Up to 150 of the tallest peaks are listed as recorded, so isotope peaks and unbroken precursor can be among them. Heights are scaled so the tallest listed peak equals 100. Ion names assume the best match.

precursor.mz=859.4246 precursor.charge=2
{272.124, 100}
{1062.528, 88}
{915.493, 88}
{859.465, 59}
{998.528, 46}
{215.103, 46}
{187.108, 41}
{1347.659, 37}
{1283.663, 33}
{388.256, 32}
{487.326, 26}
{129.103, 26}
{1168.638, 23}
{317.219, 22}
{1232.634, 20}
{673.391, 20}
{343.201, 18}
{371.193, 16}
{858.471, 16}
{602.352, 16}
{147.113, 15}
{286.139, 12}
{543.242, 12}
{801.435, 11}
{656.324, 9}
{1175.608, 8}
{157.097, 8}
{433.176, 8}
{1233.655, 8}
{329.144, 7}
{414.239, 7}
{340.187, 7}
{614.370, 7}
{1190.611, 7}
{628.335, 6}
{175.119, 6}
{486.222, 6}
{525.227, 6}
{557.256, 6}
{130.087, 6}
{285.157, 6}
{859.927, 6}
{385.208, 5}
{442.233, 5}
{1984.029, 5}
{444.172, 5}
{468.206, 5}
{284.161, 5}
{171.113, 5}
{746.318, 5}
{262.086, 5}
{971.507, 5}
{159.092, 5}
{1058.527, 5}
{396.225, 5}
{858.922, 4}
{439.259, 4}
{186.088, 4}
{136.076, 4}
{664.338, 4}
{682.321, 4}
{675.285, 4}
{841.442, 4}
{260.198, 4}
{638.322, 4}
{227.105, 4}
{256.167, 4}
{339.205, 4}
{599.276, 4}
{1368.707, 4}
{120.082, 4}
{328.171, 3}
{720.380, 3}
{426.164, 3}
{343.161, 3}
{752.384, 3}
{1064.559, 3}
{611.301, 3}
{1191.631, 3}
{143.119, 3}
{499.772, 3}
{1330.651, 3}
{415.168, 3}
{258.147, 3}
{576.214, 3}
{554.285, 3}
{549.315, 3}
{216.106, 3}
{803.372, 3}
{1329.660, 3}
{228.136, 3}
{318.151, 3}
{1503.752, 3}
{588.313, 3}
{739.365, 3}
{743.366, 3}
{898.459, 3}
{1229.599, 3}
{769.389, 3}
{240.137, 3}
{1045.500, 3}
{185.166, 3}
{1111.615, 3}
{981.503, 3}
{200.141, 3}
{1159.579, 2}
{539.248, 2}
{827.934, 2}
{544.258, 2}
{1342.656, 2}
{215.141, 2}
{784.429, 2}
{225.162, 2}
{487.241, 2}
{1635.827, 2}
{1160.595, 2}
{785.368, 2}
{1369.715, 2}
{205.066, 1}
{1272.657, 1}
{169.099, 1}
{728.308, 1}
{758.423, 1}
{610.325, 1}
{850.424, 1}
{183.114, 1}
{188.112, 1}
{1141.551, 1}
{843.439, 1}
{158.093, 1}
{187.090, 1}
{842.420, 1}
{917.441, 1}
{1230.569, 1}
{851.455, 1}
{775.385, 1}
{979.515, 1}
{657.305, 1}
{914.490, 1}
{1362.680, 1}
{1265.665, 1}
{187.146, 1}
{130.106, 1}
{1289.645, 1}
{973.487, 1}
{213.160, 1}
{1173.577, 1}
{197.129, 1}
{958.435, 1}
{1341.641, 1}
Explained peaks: 129.103 (y1-H2O) | 130.087 (y1-NH3) | 130.106 (y1-H2O isotope) | 143.119 (internal-GI-CO) | 147.113 (y1) | 157.097 (internal-VG) | 158.093 (internal-GQ-CO) | 171.113 (internal-GI) | 186.088 (internal-GQ) | 187.090 (internal-GQ isotope) | 187.108 (a2) | 188.112 (a2 isotope) | 205.066 (internal-M[Oxidation]G) | 215.103 (b2) | 216.106 (b2 isotope) | 228.136 (internal-VAG) | 256.167 (internal-VGV) | 260.198 (y2) | 262.086 (internal-M[Oxidation]GG) | 272.124 (b3) | 286.139 (internal-DGI) | 317.219 (y3) | 318.151 (internal-GIM[Oxidation]) | 329.144 (internal-GVDG) | 343.161 (internal-DVAG) | 343.201 (a4) | 371.193 (b4) | 385.208 (internal-VDGI) | 388.256 (y4) | 433.176 (internal-DGIM[Oxidation]) | 468.206 (b5-H2O) | 486.222 (b5) | 487.326 (y5) | 525.227 (b6-H2O) | 543.242 (b6) | 588.313 (y12++) | 602.352 (y6) | 628.335 (a7) | 638.322 (b7-H2O) | 656.324 (b7) | 673.391 (y7) | 720.380 (y16-CH4SO++) | 739.365 (b8-CH4SO) | 752.384 (y16++) | 784.429 (y8-NH3) | 841.442 (y9-NH3) | 850.424 (parent-H2O++) | 898.459 (y10-NH3) | 915.493 (y10) | 998.528 (y11-CH4SO) | 1045.500 (y11-NH3) | 1062.528 (y11) | 1111.615 (y12-CH4SO) | 1168.638 (y13-CH4SO) | 1175.608 (y12) | 1232.634 (y13) | 1283.663 (y14-CH4SO) | 1329.660 (y14-H2O) | 1347.659 (y14) | 1503.752 (y16)
Possible sequences:
* DVGVDGIM[Oxidation]GGQADVAGLK, 0.99
Mods: oxidation on M8
Error: -0.4 ppm
Intensity explained: 72%
Backbone bonds with an ion: 14 of 17
Taxon: Sordaria macrospora
Order taken from the database: D1-V2, G9-Q11

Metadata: This sample is of Sordaria macrospora origin. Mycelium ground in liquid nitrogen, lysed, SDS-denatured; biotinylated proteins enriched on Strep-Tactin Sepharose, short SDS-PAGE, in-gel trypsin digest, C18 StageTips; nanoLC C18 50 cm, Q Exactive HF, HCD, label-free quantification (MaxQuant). Experimental condition: material: mycelium; medium: Sordaria Westergaard's medium with 50 nM biotin and 40 mg/L arginine; time: 4 days growth; treatment: biotin boost 10 µM, 30 min; extract: biotin affinity purification (Strep-Tactin). The protein sample was treated with trypsin for digestion. Run on Q Exactive HF. Peaks come from MaxQuant's processed lists, in which most multiply charged fragments are given as 1+.